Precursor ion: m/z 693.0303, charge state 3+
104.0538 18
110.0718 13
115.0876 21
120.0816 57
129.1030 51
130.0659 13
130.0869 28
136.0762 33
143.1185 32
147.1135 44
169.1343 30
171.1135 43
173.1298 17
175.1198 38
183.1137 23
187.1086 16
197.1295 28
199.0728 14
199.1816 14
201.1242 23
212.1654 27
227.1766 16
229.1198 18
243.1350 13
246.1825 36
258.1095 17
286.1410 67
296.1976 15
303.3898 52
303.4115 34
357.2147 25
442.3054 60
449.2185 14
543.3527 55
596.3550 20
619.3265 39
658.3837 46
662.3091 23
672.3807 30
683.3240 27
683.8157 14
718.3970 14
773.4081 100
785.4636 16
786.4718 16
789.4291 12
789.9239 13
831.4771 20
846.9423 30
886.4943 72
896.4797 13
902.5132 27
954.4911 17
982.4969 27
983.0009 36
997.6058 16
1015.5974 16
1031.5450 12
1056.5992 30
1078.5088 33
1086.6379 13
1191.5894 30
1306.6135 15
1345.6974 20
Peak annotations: y1 +K at 147.1135; y2 +V at 246.1825; y3^2+ +V at 173.1298; y4 +P at 442.3054; y5 +T at 543.3527; y6 +D at 658.3837; y7 +D at 773.4081; y8 +L at 886.4943; y10 +GL at 1056.5992; y15^2+ at 789.4291; y16^2+ +D at 846.9423; y17^2+ +V at 896.4797; y19^2+ +GD at 982.4969; b2 +IG at 171.1135; b3 +D at 286.1410; b11 at 1078.5088; b12 +L at 1191.5894; y1-H2O at 129.1030; y1-NH3 at 130.0869; a2 at 143.1185; int(PV-CO) at 169.1343; int(SL-H2O) at 183.1137; int(PV) at 197.1295; int(LL-CO) at 199.1816; int(SL) at 201.1242; int(LL) at 227.1766; int(LD) at 229.1198; int(PVV) at 296.1976; y15^2+ isotope at 789.9239; y19^2+ isotope at 983.0009
Best hit: IGDVDGIESLGLLDDTPVVK with a sodium ion in place of a proton (+21.982 Da); the site is not settled (90%)

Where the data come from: Derived from Drosophila melanogaster. The protease used was trypsin. Fragmented by HCD.